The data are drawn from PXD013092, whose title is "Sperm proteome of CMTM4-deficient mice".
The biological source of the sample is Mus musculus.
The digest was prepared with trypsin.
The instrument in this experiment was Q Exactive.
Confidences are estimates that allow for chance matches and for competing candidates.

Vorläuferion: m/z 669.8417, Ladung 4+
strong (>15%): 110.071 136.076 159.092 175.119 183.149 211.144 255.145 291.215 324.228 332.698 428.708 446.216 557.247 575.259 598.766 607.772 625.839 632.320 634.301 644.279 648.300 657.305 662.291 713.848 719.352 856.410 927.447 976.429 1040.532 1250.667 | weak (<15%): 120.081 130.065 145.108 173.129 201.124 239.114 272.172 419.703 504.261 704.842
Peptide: [+144.1021]-WDESWQHTVLPLLAHSQMTPR
P(correct): 0.99
Elemental formula: C118[13C]3H182N33[15N]O33S; Share of listed intensity explained: 90%; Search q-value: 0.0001; From protein: Chitobiosyldiphosphodolichol beta-mannosyltransferase (Alg1, Q921Q3); Organism: Mus musculus
Peak annotations: 110.071 is immonium H, 145.108 is whole tag, 159.092 is immonium W, 173.129 is TV-CO internal, 175.119 is y1, 183.149 is LP-CO internal, 201.124 is TV internal, 211.144 is LP internal, 239.114 is HT internal, 255.145 is y2-NH3, 272.172 is y2, 324.228 is LPL internal, 419.703 is y7-H2O²⁺, 428.708 is y7²⁺, 446.216 is b2, 504.261 is y4, 557.247 is b7²⁺, 575.259 is b3, 598.766 is b8-H2O²⁺, 607.772 is b8²⁺, 625.839 is y11²⁺, 632.320 is y5, 644.279 is b4-H2O, 648.300 is b9-H2O²⁺, 657.305 is b9²⁺, 662.291 is b4, 704.842 is b10-H2O²⁺, 713.848 is b10²⁺, 719.352 is y6, 856.410 is y7, 927.447 is y8, 976.429 is b6, 1040.532 is y9, 1250.667 is y11